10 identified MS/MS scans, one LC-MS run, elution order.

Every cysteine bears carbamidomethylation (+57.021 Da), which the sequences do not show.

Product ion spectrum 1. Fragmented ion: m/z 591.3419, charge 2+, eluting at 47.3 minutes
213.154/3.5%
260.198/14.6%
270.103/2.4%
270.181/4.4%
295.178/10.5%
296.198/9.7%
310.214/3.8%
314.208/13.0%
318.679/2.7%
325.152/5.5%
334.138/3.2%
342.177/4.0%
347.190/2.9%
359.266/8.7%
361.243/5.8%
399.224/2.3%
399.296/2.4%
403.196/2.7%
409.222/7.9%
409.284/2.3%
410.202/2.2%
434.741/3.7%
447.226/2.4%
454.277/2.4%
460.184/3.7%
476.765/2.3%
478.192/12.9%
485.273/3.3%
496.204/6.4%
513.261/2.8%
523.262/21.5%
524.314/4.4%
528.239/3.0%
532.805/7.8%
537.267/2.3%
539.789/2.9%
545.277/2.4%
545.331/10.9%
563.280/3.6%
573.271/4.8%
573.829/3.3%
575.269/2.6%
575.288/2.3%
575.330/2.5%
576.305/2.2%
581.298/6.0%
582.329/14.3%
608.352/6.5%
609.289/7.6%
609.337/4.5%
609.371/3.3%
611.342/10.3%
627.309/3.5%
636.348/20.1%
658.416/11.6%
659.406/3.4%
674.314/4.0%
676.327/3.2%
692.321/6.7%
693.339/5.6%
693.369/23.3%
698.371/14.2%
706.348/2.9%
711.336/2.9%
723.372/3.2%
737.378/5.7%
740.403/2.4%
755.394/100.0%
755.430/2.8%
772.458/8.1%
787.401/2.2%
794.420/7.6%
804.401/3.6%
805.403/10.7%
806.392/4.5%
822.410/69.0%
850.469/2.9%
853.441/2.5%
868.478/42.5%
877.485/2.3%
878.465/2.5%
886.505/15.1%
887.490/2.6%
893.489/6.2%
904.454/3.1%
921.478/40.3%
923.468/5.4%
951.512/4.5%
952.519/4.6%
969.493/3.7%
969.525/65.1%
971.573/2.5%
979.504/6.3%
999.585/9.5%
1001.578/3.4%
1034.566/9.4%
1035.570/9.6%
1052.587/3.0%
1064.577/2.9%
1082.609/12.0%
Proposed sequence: VLTLGSSYTIK (99%)
Elemental formula: C54H92N12O17 | Bonds covered: 10 of 10 | Residues the ladder does not order: none
Assignments: 260.20 -> y2; 361.24 -> y3; 524.31 -> y4; 611.34 -> y5; 698.37 -> y6; 755.39 -> y7; 868.48 -> y8; 434.74 -> y8++; 969.53 -> y9; 485.27 -> y9++; 1082.61 -> y10; 314.21 -> b3; 1035.57 -> b10; 737.38 -> y7-H2O; 850.47 -> y8-H2O; 951.51 -> y9-H2O; 532.81 -> y10-H2O++; 296.20 -> b3-H2O; 409.28 -> b4-H2O; 582.33 -> parent-H2O++; 952.52 -> y9-H2O iso1

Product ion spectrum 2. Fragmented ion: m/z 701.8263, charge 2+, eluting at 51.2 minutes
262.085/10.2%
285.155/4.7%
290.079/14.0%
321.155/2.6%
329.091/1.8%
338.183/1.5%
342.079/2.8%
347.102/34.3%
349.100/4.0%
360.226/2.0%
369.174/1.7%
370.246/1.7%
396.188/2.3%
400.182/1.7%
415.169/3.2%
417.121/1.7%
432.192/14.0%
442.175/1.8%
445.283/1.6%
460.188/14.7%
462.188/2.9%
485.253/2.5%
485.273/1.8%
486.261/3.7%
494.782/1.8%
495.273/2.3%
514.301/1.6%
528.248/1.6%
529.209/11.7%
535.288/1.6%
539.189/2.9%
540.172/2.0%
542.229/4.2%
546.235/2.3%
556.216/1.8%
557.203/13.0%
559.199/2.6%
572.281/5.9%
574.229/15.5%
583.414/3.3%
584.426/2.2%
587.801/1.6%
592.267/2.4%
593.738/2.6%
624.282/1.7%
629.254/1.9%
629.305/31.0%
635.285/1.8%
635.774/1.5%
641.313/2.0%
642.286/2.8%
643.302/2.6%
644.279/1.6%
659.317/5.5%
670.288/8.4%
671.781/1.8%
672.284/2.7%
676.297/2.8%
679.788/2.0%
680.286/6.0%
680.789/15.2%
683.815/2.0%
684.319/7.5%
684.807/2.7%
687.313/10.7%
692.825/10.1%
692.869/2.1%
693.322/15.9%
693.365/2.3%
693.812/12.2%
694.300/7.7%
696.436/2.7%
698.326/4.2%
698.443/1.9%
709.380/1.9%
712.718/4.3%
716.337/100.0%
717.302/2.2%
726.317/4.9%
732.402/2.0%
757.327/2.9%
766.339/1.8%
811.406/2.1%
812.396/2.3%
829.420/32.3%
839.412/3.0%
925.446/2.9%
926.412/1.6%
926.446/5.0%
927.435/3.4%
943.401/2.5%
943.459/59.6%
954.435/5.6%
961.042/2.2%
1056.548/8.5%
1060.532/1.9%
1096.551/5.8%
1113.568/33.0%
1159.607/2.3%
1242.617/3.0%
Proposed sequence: CEGLNISGSFYR (99%)
Elemental formula: C60H91N17O20S | Bonds covered: 10 of 11 | Residues the ladder does not order: Y11-R12
Assignments: 338.18 -> y2; 485.25 -> y3; 572.28 -> y4; 629.31 -> y5; 716.34 -> y6; 829.42 -> y7; 943.46 -> y8; 1056.55 -> y9; 1113.57 -> y10; 1242.62 -> y11; 290.08 -> b2; 347.10 -> b3; 460.19 -> b4; 574.23 -> b5; 687.31 -> b6; 321.16 -> y2-NH3; 698.33 -> y6-H2O; 811.41 -> y7-H2O; 812.40 -> y7-NH3; 925.45 -> y8-H2O; 926.45 -> y8-NH3; 1096.55 -> y10-NH3; 329.09 -> b3-H2O; 442.18 -> b4-H2O; 556.22 -> b5-H2O; 557.20 -> b5-NH3; 670.29 -> b6-NH3; 757.33 -> b7-NH3; 262.09 -> a2; 432.19 -> a4; 546.24 -> a5; 659.32 -> a6; 692.83 -> parent-H2O++; 285.16 -> int GLN; 693.32 -> parent-H2O++ iso1

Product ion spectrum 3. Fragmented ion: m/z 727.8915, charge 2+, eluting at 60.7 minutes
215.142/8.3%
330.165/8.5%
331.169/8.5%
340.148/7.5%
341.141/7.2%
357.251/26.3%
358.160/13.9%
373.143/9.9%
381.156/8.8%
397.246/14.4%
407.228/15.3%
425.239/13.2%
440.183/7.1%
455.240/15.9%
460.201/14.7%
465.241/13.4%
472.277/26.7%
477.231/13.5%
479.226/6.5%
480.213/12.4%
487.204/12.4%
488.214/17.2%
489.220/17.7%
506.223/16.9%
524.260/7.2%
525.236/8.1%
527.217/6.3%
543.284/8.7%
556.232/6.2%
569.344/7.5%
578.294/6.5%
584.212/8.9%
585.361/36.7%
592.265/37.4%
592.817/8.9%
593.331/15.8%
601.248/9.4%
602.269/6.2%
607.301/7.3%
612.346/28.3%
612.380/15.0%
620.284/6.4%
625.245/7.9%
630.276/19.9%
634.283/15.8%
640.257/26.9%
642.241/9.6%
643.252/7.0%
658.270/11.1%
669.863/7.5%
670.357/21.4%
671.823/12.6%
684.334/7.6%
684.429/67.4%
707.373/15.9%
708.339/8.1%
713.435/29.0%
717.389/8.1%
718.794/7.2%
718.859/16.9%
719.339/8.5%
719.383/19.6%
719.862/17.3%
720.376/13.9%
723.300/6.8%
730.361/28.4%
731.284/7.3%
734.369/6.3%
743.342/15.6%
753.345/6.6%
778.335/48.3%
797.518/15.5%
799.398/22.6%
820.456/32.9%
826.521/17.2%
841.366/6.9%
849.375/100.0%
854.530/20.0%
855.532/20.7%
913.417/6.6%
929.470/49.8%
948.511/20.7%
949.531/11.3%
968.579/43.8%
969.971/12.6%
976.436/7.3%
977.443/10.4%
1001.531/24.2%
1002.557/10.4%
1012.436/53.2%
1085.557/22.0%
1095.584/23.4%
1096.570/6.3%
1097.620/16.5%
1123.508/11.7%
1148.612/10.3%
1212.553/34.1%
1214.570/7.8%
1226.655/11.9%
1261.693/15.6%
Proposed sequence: EVEENGIVIDPLK (99%)
Elemental formula: C64H107N15O23 | Bonds covered: 9 of 12 | Residues the ladder does not order: E1-V2, P11-K13
Assignments: 357.25 -> y3; 472.28 -> y4; 585.36 -> y5; 684.43 -> y6; 797.52 -> y7; 854.53 -> y8; 968.58 -> y9; 1097.62 -> y10; 1226.66 -> y11; 358.16 -> b3; 487.20 -> b4; 601.25 -> b5; 658.27 -> b6; 340.15 -> b3-H2O; 584.21 -> b5-NH3; 640.26 -> b6-H2O; 753.35 -> b7-H2O; 330.17 -> a3; 630.28 -> a6; 719.38 -> parent-NH3++; 425.24 -> int VIDP; 855.53 -> y8 iso1
Probably mixed in: EISLYAWDQSDK (2+), giving 477.23 -> y4; 778.34 -> y6; 849.38 -> y7; 1012.44 -> y8; 1212.55 -> y10

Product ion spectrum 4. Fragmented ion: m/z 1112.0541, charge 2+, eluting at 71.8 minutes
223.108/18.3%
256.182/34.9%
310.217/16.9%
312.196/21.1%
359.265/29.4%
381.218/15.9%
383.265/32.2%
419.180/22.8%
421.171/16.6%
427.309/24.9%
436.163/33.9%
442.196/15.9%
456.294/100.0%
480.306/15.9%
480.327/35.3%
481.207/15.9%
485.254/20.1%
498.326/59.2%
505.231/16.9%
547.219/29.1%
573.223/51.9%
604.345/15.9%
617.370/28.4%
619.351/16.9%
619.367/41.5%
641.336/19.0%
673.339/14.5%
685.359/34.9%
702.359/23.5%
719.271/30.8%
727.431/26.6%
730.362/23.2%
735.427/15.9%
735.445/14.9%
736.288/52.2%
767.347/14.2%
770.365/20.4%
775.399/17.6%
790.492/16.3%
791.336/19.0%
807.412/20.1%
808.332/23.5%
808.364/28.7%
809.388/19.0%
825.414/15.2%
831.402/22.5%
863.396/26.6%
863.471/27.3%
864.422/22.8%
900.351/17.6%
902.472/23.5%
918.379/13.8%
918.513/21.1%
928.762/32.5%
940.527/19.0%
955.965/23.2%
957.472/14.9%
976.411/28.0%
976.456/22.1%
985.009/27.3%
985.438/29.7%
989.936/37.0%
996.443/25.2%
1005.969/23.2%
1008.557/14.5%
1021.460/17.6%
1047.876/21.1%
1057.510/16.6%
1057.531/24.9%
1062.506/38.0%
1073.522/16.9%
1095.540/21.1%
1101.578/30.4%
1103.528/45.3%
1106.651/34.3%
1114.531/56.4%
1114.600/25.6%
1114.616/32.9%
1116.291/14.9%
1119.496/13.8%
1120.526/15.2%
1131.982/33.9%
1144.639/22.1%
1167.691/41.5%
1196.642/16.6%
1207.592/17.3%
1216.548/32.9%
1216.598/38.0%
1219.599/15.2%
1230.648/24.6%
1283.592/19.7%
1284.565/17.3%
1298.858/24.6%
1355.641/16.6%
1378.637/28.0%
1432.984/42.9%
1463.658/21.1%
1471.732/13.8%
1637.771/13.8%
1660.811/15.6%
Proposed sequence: CQFHYVSASPWQLYPALR (90%)
Elemental formula: C104H147N27O26S | Bonds covered: 6 of 17 | Residues the ladder does not order: C1-F3, V6-A8, S9-L13, P15-R18
Assignments: 456.29 -> y4; 619.35 -> y5; 1230.65 -> y10; 436.16 -> b3; 573.22 -> b4; 736.29 -> b5; 719.27 -> b5-NH3; 976.41 -> b8-NH3; 1103.53 -> parent-NH3++

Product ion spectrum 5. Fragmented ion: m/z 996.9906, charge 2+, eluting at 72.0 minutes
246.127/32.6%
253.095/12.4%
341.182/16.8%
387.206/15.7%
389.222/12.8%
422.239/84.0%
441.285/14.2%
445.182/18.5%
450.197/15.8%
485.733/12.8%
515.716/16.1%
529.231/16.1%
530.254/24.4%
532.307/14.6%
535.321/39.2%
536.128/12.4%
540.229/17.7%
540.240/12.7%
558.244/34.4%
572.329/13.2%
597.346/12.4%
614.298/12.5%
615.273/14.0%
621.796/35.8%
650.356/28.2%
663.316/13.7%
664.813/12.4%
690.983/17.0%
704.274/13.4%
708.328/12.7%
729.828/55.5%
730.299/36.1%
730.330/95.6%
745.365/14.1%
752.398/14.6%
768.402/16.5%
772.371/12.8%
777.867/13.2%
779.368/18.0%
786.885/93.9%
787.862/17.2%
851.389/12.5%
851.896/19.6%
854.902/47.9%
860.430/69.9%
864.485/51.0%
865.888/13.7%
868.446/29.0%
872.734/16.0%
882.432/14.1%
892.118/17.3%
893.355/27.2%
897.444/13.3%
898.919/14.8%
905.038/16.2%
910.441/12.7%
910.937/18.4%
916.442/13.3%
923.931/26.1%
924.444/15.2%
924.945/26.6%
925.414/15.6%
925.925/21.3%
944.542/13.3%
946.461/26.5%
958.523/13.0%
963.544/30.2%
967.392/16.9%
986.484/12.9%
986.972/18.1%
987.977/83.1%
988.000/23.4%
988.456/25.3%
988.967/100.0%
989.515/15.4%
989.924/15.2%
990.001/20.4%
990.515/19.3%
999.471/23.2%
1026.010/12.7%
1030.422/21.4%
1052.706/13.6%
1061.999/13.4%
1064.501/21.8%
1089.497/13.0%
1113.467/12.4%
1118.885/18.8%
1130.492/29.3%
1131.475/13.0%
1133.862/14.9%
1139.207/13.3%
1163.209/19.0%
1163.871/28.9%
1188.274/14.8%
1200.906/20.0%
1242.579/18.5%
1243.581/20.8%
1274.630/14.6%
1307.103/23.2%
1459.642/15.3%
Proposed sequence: CIFHGDYHVLTDIFQK (99%)
Elemental formula: C92H133N23O25S | Bonds covered: 13 of 15 | Residues the ladder does not order: C1-I2, F14-Q15
Assignments: 422.24 -> y3; 535.32 -> y4; 650.36 -> y5; 864.49 -> y7; 963.54 -> y8; 786.89 -> y13++; 860.43 -> y14++; 558.24 -> b4; 615.27 -> b5; 730.30 -> b6; 893.36 -> b7; 1030.42 -> b8; 515.72 -> b8++; 1242.58 -> b10; 621.80 -> b10++; 729.83 -> b12++; 923.93 -> b15++; 540.24 -> b4-H2O; 663.32 -> b11-H2O++; 246.13 -> a2; 530.25 -> a4; 987.98 -> parent-H2O++; 988.46 -> parent-NH3++; 389.22 -> int IFQ; 730.33 -> b12++ iso1; 1243.58 -> b10 iso1

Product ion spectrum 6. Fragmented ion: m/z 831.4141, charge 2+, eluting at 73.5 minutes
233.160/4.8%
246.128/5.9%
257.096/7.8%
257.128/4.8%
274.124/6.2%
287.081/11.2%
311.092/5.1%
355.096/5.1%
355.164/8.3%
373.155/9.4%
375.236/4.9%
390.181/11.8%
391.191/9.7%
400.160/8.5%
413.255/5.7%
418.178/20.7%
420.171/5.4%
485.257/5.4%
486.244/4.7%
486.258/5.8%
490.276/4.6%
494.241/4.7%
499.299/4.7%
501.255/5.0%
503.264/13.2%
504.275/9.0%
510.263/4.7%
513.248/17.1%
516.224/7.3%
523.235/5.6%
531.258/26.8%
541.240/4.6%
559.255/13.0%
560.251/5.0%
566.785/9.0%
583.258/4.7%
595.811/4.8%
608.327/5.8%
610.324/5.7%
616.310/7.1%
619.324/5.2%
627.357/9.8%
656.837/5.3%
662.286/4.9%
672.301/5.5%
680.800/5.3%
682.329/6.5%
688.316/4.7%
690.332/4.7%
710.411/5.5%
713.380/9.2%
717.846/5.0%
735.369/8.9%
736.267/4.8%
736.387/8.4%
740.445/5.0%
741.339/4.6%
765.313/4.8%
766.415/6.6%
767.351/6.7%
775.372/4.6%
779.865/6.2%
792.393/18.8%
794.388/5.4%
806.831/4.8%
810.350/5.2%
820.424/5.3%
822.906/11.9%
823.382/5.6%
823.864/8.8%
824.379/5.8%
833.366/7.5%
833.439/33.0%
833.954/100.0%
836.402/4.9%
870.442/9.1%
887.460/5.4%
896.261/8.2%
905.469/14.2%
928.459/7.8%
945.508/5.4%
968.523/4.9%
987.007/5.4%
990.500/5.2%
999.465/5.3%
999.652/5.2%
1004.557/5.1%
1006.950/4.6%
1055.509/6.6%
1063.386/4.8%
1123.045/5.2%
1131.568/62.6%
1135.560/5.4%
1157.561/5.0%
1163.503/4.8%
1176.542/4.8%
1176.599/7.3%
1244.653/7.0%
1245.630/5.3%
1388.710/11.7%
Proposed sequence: LCGSLPELGSWSIDK (90%)
Elemental formula: C73H116N18O24S | Bonds covered: 6 of 14 | Residues the ladder does not order: L1-C2, G3-S4, P6-E7, S10-K15
Assignments: 735.37 -> y6; 792.39 -> y7; 905.47 -> y8; 1131.57 -> y10; 1244.65 -> y11; 1388.71 -> y13; 274.12 -> b2; 418.18 -> b4; 531.26 -> b5; 870.44 -> b8; 775.37 -> y7-NH3; 887.46 -> y8-H2O; 400.16 -> b4-H2O; 513.25 -> b5-H2O; 246.13 -> a2; 390.18 -> a4; 503.26 -> a5; 822.91 -> parent-NH3++

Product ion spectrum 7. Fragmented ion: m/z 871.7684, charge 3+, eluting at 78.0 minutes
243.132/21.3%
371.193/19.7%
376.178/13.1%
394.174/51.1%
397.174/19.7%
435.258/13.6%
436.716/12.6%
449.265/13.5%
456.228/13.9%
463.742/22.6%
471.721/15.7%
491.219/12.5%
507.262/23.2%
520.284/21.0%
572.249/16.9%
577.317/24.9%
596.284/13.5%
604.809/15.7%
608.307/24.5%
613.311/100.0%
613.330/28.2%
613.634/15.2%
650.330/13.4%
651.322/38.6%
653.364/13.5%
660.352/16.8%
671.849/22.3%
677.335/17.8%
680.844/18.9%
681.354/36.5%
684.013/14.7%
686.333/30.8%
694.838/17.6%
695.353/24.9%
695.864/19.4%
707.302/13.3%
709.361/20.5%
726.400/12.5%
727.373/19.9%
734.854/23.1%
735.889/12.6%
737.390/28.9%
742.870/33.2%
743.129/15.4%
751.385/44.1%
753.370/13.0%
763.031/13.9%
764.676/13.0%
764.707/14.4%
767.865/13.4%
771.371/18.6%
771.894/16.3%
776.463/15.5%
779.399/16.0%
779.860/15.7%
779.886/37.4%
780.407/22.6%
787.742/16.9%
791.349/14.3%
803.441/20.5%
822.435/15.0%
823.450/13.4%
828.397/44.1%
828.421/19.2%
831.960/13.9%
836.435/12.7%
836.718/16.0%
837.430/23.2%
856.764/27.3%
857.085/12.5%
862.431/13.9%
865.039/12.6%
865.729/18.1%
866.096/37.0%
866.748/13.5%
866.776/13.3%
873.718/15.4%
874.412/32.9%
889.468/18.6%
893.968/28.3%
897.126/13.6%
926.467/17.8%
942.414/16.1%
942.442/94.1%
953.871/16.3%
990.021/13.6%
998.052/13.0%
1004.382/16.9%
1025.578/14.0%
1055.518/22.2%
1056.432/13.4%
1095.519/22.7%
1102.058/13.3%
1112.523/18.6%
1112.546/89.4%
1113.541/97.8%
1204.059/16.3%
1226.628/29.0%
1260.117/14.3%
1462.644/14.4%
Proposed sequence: QKNELNQAIADYLVTNGYTVACK (90%)
Elemental formula: C113H181N31O38S | Bonds covered: 7 of 22 | Residues the ladder does not order: Q1-L5, Q7-A8, A10-D11, V14-K23
Assignments: 1112.55 -> y10; 613.33 -> b5; 727.37 -> b6; 926.47 -> b8; 463.74 -> b8++; 520.28 -> b9++; 613.31 -> b11++; 694.84 -> b12++; 751.39 -> b13++; 1095.52 -> y10-NH3; 1113.54 -> y20-NH3++; 709.36 -> b6-H2O; 686.33 -> b12-NH3++; 742.87 -> b13-NH3++; 866.10 -> parent-NH3+++; 371.19 -> int AIAD

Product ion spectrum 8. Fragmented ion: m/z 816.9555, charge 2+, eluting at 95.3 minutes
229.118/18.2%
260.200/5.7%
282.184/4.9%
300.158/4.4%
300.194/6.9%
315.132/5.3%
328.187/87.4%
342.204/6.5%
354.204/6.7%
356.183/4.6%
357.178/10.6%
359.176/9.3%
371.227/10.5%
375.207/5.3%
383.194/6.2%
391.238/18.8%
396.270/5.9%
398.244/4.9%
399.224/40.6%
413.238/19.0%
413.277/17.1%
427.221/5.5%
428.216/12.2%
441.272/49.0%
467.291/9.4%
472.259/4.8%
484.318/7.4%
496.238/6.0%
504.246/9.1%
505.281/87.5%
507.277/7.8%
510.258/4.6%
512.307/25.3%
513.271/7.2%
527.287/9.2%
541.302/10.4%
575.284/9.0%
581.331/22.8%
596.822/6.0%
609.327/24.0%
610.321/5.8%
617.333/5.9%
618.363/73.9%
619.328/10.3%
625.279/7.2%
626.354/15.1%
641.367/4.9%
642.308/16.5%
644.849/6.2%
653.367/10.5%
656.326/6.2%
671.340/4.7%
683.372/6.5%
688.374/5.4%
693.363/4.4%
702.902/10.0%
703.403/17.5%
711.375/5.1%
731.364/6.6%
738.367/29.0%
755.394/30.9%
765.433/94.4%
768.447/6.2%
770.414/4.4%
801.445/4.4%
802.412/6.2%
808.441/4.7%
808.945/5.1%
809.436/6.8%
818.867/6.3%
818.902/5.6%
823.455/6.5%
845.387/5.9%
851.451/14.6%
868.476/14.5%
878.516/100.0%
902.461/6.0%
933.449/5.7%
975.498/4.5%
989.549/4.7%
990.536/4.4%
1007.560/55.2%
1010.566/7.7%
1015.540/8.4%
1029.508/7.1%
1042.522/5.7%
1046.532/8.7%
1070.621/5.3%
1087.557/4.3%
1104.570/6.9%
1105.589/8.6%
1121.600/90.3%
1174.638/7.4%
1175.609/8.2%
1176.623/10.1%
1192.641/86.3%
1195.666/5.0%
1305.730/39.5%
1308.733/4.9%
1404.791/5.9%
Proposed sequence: LDVLANELFINMLK (99%)
Elemental formula: C75H125N17O21S | Bonds covered: 11 of 13 | Residues the ladder does not order: L1-D2, L13-K14
Assignments: 260.20 -> y2; 391.24 -> y3; 505.28 -> y4; 618.36 -> y5; 765.43 -> y6; 878.52 -> y7; 1007.56 -> y8; 1121.60 -> y9; 1192.64 -> y10; 596.82 -> y10++; 1305.73 -> y11; 653.37 -> y11++; 1404.79 -> y12; 702.90 -> y12++; 229.12 -> b2; 328.19 -> b3; 441.27 -> b4; 512.31 -> b5; 626.35 -> b6; 755.39 -> b7; 868.48 -> b8; 1015.54 -> b9; 989.55 -> y8-H2O; 990.54 -> y8-NH3; 1104.57 -> y9-NH3; 1174.64 -> y10-H2O; 1175.61 -> y10-NH3; 644.85 -> y11-NH3++; 609.33 -> b6-NH3; 738.37 -> b7-NH3; 851.45 -> b8-NH3; 300.19 -> a3; 413.28 -> a4; 808.44 -> parent-NH3++; 315.13 -> int ANE; 357.18 -> int NEL; 359.18 -> int INM; 399.22 -> int DVLA; 428.22 -> int LANE; 472.26 -> int INML; 504.25 -> int NELF; 808.95 -> parent-NH3++ iso1

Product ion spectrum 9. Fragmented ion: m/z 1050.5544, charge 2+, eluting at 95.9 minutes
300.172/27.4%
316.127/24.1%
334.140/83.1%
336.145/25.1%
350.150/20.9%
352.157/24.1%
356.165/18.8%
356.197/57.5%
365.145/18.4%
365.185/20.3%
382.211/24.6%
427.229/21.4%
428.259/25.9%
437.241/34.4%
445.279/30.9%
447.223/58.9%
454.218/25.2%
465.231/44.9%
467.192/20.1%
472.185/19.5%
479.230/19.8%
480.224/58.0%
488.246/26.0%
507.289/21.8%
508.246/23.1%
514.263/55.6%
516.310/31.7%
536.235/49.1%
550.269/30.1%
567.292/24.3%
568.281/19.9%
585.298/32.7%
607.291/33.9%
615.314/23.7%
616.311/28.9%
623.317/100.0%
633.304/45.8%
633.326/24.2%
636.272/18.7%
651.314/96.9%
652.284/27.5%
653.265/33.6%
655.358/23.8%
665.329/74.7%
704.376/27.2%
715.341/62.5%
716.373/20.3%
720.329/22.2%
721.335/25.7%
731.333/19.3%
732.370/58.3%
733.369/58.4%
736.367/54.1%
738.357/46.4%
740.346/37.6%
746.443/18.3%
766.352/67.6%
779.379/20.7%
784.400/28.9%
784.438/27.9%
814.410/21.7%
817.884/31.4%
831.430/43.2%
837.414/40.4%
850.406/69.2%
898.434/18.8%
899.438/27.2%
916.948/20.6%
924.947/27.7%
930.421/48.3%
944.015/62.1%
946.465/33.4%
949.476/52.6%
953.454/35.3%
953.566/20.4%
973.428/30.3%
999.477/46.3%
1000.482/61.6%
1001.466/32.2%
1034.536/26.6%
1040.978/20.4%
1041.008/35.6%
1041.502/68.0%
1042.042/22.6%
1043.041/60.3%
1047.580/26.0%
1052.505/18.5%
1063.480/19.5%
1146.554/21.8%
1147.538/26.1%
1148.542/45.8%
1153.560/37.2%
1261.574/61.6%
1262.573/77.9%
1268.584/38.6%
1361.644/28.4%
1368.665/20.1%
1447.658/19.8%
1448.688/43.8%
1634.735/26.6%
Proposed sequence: DVHDWLYAFNPLLAGQIK (90%)
Elemental formula: C100H146N24O26 | Bonds covered: 9 of 17 | Residues the ladder does not order: D1-H3, Y7-F9, P11-L12, G15-K18
Assignments: 445.28 -> y4; 516.31 -> y5; 953.57 -> y9; 352.16 -> b3; 467.19 -> b4; 653.27 -> b5; 766.35 -> b6; 1147.54 -> b9; 1261.57 -> b10; 736.37 -> b12++; 428.26 -> y4-NH3; 738.36 -> a6; 1042.04 -> parent-NH3++; 1262.57 -> b10 iso1
Probably mixed in: YSTLWSVDFTDDFFINK (2+), giving 651.31 -> b5; 837.41 -> b7; 898.43 -> y7; 999.48 -> y8; 1146.55 -> y9

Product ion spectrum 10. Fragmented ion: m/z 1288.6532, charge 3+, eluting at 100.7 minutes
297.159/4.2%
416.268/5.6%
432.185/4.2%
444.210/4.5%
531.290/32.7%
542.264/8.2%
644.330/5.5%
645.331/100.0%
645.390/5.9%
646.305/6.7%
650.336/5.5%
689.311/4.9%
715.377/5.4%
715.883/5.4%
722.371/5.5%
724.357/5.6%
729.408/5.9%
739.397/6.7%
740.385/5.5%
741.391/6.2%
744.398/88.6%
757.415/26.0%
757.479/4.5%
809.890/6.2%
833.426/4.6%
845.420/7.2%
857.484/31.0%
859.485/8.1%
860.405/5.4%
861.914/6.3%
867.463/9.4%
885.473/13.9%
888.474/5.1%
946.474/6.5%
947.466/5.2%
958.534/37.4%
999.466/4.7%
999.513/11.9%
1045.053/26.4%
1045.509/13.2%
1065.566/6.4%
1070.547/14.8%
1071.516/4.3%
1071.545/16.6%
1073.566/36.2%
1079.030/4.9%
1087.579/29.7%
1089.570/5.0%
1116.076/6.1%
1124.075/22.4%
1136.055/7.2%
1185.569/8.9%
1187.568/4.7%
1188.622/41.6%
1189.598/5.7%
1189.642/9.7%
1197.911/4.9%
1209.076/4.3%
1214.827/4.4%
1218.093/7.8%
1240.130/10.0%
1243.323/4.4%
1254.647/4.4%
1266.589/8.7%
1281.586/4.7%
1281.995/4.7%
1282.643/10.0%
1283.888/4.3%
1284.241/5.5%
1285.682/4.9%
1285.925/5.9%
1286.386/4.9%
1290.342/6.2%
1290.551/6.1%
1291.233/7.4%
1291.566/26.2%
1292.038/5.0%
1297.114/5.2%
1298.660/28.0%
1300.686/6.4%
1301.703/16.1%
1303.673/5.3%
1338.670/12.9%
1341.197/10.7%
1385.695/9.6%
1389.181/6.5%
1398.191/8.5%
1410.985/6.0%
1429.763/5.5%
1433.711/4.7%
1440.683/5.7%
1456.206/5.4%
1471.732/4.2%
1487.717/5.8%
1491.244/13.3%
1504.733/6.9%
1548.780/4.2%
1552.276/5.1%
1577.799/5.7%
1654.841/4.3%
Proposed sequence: LNSIESLQNADISTMTGPQSSIFQLTETLVNDLQR (99%)
Elemental formula: C164H271N45O60S | Bonds covered: 22 of 34 | Residues the ladder does not order: L1-S6, P18-F23, L33-R35
Assignments: 416.27 -> y3; 531.29 -> y4; 645.33 -> y5; 744.40 -> y6; 857.48 -> y7; 958.53 -> y8; 1087.58 -> y9; 1188.62 -> y10; 1301.70 -> y11; 1429.76 -> y12; 715.38 -> y12++; 1045.05 -> y18++; 1073.57 -> y19++; 1124.08 -> y20++; 1189.60 -> y21++; 1240.13 -> y22++; 644.33 -> b6; 757.42 -> b7; 885.47 -> b8; 999.51 -> b9; 1070.55 -> b10; 1185.57 -> b11; 1298.66 -> b12; 1385.70 -> b13; 1389.18 -> y25-NH3++; 297.16 -> b3-H2O; 739.40 -> b7-H2O; 740.39 -> b7-NH3; 867.46 -> b8-H2O; 1282.64 -> parent-H2O+++; 444.21 -> int NSIE; 715.88 -> y12++ iso1; 1071.55 -> b10 iso1

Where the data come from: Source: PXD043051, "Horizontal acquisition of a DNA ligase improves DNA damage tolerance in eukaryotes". organism=Adineta vaga. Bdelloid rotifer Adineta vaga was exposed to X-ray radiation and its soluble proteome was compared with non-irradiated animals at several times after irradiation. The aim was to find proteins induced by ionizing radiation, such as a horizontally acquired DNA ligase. Peptides were generated by digestion with trypsin. MS instrument: timsTOF Pro.